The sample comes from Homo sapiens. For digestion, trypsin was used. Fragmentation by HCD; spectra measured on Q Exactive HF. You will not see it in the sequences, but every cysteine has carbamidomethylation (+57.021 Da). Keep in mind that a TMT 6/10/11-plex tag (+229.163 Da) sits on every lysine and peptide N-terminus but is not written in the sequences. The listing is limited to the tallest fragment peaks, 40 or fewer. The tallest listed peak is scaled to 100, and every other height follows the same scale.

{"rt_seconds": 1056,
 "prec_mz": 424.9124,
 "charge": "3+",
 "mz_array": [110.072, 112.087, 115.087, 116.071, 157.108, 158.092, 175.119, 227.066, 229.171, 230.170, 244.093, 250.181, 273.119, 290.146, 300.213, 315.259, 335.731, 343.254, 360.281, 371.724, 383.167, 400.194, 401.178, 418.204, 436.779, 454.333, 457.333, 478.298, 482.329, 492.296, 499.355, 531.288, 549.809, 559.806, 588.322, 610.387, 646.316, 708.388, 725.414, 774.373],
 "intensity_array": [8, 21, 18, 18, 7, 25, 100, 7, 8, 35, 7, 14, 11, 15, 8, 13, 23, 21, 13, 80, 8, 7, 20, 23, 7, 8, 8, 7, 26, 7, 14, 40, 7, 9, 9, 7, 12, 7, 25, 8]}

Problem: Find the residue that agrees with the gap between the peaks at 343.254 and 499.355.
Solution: The distance between the peaks is 156.101, which fits the residue mass of arginine (R), 156.101.

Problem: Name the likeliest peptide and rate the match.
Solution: LRQDLQDR (confidence 99%)

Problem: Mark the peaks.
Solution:
m/z 112.087: imm(R-NH3)
m/z 157.108: y(1)-H2O
m/z 158.092: y(1)-NH3
m/z 175.119: y(1)
m/z 230.170: whole tag
m/z 244.093: QD internal
m/z 250.181: b(2)²⁺
m/z 273.119: y(2)-NH3
m/z 290.146: y(2)
m/z 315.259: a(1)
m/z 343.254: b(1)
m/z 371.724: b(4)²⁺
m/z 400.194: y(3)-H2O
m/z 401.178: y(3)-NH3
m/z 418.204: y(3)
m/z 482.329: b(2)-NH3
m/z 492.296: b(6)²⁺
m/z 499.355: b(2)
m/z 531.288: y(4)
m/z 549.809: b(7)²⁺
m/z 610.387: b(3)-NH3
m/z 646.316: y(5)
m/z 725.414: b(4)-NH3
m/z 774.373: y(6)

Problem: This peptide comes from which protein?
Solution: Nucleoprotein TPR (TPR, P12270), residues 1528 to 1535.

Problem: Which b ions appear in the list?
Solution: b1, b2, b4, b6 and b7.

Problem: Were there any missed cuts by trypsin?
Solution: Yes, 1; the enzyme did not cut after R2.

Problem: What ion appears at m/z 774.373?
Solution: m/z 774.373 is due to y(6), that is, the last 6 residues (QDLQDR), charge 1+.